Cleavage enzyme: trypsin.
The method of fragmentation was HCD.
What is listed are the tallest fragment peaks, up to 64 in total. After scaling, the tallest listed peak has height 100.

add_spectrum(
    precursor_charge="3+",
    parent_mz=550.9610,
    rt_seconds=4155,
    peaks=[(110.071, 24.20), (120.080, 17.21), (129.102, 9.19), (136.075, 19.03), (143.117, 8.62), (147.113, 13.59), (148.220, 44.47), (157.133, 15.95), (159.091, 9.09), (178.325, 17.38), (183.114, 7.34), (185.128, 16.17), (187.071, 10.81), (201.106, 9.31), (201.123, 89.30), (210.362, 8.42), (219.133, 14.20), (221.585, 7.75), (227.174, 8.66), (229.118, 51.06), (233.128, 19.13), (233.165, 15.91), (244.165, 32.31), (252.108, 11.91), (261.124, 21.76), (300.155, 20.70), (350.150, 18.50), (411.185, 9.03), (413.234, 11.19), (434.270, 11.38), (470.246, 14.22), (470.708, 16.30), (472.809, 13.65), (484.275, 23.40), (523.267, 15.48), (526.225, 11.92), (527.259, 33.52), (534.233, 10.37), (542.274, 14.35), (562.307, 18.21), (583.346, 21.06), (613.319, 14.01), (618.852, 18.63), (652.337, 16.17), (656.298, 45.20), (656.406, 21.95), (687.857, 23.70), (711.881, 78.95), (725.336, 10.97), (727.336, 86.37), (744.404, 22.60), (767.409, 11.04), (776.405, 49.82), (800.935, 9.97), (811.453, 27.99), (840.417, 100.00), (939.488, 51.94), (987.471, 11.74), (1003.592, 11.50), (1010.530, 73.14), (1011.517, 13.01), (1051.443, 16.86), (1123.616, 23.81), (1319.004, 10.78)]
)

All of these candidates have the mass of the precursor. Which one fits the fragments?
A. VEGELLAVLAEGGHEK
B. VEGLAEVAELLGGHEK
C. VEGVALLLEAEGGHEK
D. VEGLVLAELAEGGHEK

Option A, VEGELLAVLAEGGHEK. Series b and y, matched ions: 15 for A, 6 for B, 7 for C and 9 for D.

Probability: 0.99
Assigned peaks: 147.113 y1, 527.259 y5, 656.298 y6, 727.336 y7, 840.417 y8, 939.488 y9, 470.246 y9^2+, 1010.530 y10, 1123.616 y11, 562.307 y11^2+, 618.852 y12^2+, 711.881 y14^2+, 776.405 y15^2+, 229.118 b2, 811.453 b8, 129.102 y1-18, 767.409 y15-18^2+, 201.123 a2, 157.133 LA-28 internal, 185.128 LA internal, 187.071 EG internal, 227.174 LL internal, 252.108 GGH internal, 300.155 GEL internal, 110.071 immonium H